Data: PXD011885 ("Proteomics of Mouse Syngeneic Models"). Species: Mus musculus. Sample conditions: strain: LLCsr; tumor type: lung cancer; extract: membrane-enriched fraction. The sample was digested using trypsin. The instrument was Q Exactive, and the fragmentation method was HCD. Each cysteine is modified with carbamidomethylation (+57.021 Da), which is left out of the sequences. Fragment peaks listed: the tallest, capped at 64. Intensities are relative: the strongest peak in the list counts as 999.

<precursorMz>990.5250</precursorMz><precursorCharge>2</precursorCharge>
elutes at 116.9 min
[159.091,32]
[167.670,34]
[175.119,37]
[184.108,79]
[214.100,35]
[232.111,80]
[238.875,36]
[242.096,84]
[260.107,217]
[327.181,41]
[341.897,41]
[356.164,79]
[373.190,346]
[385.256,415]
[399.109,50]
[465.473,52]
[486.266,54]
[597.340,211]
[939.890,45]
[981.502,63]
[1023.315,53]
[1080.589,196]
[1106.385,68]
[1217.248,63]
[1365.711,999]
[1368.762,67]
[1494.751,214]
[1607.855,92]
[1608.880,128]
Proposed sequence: QMIIEPTSPCLLPDPLR - 0.99
Formula: C87H146N22O26S2
Monoisotopic mass: 1979.0220 Da
Mass error: +6.8 ppm
Bonds covered: 8 of 16
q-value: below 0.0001
Measured neutral mass: 1979.035 Da
Peak labels: 175.12: y1 | 232.11: a2 | 242.10: b2-H2O | 260.11: b2 | 356.16: b3-NH3 | 373.19: b3 | 385.26: y3 | 486.27: b4 | 597.34: y5 | 981.50: parent-H2O^2+ | 1080.59: y9 | 1365.71: y12 | 1494.75: y13 | 1607.86: y14